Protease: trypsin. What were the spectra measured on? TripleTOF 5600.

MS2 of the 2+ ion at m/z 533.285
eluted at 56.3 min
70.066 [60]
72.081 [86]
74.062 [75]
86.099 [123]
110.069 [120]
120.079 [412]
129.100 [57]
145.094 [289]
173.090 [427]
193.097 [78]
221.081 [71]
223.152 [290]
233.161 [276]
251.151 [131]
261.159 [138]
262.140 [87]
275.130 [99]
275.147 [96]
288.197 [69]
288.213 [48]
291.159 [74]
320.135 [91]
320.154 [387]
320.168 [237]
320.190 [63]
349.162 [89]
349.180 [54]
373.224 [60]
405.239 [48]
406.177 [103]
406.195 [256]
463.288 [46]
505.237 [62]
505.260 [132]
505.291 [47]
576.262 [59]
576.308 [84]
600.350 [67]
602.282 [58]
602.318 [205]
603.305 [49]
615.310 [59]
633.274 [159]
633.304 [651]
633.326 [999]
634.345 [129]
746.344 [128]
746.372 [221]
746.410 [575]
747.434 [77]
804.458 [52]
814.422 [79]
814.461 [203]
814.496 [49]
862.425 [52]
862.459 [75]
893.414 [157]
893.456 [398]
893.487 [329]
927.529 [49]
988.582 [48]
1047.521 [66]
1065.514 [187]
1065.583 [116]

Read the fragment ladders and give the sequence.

A neutral mass of 1064.555 Da follows from the precursor at m/z 533.285 with charge 2+.

y series | from C-terminus | start H2O + H+ (19.018):
y2 262.140: +243.122 = a gap that may be D + K, or R + S (this step gives no order)
y3 349.180: +87.040 = S
y4 406.195: +57.015 = G
y5 505.260: +99.065 = V
y6 576.308: +71.048 = A
y7 633.326: +57.018 = G
y8 746.410: +113.084 = L/I
y9 893.487: +147.077 = F
From: last y ion; to: whole peptide (MH+); difference: 172.08 = a gap that may be A + T (this step gives no order)

Stepping through the b ions from the N-terminus, beginning from a proton (1.007):
b2 173.090: +172.083 = a gap that may be A + T (this step gives no order)
b3 320.154: +147.064 = F

What the steps support is [172.083 Da]FLGAVGS[243.122 Da]; they leave the rest open. Any L could be I.

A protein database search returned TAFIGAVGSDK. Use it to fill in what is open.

Gap 172.083 -> TA (172.085)
Gap 243.122 -> DK (243.122)
Whole peptide: calculated 1064.550 Da, measured 1064.555.

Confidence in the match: very high, 99%
Fragment assignments: 72.081 [imm(V)], 74.062 [a(1)], 86.099 [imm(L/I)], 120.079 [imm(F)], 129.100 [y(1)-H2O], 145.094 [a(2)], 173.090 [b(2)], 261.159 [int. FI], 262.140 [y(2)], 320.154 [b(3)], 349.180 [y(3)], 406.195 [y(4)], 505.260 [y(5)], 576.308 [y(6)], 615.310 [y(7)-H2O], 633.326 [y(7)], 746.410 [y(8)], 804.458 [b(9)], 893.487 [y(9)]